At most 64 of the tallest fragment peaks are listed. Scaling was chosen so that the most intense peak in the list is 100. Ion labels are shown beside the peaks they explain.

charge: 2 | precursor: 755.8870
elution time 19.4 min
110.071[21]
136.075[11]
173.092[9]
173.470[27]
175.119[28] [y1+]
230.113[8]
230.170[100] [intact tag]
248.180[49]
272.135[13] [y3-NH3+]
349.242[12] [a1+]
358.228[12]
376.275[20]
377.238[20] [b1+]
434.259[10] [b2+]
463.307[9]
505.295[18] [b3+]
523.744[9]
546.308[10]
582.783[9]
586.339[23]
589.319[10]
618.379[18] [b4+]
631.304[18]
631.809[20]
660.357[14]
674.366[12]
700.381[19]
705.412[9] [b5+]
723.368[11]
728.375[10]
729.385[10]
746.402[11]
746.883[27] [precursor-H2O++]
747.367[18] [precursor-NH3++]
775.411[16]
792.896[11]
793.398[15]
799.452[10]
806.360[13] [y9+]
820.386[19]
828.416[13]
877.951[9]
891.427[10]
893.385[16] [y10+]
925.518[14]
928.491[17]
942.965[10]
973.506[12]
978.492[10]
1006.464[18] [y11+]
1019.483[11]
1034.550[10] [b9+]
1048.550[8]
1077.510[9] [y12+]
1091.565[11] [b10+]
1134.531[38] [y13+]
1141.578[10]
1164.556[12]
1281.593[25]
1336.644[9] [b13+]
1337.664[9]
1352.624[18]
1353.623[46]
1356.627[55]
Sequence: (+229.16)-FGALSGSGQGMGGR (0.99)
Modifications: a TMT 6/10/11-plex tag on the N-terminus
Chemical formula: C60[13C]4H104N19[15N]O20S
Monoisotopic mass: 1509.7561 Da
Error: +2.2 ppm
Backbone bonds with an ion: 8 of 13

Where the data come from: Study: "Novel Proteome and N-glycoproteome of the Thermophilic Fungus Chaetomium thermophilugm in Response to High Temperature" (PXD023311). Taxon: Thermochaetoides thermophila. Sample details: strain: CGMCC 3.17990; material: mycelium; medium: CCM medium; time: 3 days growth; temperature: 30, 50 and 55 °C mixed in one TMT set; fraction: 13. Digestion: trypsin. Instrument and fragmentation method: Q Exactive Plus, HCD.